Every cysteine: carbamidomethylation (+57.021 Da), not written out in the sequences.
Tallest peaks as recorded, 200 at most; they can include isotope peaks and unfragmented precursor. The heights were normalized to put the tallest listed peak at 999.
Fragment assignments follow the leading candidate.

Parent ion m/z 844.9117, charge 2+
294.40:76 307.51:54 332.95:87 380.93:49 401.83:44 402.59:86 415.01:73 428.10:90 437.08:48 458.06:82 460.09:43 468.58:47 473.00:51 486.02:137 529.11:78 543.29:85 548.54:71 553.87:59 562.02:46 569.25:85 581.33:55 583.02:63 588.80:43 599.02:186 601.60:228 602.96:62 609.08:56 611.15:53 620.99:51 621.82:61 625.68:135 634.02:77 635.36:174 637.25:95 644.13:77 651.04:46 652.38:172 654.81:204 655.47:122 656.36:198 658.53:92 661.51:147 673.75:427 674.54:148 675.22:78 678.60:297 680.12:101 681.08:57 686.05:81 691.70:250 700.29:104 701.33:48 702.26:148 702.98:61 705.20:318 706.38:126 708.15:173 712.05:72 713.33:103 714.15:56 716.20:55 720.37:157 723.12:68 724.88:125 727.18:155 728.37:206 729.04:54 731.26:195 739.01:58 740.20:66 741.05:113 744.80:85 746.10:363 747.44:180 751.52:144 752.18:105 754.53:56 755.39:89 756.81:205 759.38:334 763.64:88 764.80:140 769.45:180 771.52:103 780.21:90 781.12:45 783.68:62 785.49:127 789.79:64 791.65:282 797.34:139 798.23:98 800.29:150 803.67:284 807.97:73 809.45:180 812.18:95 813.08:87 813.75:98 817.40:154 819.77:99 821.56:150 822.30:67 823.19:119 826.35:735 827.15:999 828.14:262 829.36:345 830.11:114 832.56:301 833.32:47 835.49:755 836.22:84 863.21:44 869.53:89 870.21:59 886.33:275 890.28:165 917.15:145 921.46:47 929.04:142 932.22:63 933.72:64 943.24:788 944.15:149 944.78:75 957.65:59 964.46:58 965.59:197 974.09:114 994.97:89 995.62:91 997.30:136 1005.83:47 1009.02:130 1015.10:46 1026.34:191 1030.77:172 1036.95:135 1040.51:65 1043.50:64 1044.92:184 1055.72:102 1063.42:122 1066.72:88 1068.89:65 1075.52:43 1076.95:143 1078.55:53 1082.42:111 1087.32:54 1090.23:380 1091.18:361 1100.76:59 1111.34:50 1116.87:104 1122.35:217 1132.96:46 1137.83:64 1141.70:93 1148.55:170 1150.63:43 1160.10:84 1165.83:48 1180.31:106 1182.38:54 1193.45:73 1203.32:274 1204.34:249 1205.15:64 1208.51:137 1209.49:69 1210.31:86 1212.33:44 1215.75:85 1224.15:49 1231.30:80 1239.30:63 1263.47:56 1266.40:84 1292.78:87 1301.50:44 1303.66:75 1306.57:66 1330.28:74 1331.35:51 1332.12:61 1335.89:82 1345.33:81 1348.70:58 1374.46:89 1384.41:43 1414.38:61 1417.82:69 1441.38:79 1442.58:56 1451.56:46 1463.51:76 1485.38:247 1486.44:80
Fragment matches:
  332.95 y3 +EGK
  886.33 y7
  943.24 y8 +G
  1090.23 y9 +F
  1203.32 y10 +L
  486.02 b5
  599.02 b6 +L
  746.10 b7 +F
  1485.38 b13
  458.06 a5
  835.49 parent-H2O 2+
  944.15 y8 M+1
  1204.34 y10 M+1
  1486.44 b13 M+1
Leading candidate: GITDVLFGDYQFEGK
Confidence: 0.99
Next best: nothing close
Modifications: none | Precursor error: -0.3 ppm | Explained intensity: 16% | Cleavages seen: 6 of 14 | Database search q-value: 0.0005 | Protein match: beta-glucosidase (KP509_23G080000, A0A8T2S1F6) | Position in protein: 575-589 | Protein's organism: Ceratopteris richardii | Order not shown by the fragments: G1-V5, D9-F12, G14-K15

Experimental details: The sample was prepared from Ceratopteris richardii. The sample: run type: fraction series; material: frond extract; extract: native extract, size exclusion chromatography. Proteins were subjected to digestion with trypsin. What were the spectra measured on? Orbitrap Fusion. Low-resolution MS/MS; allow 0.5 m/z on fragment masses.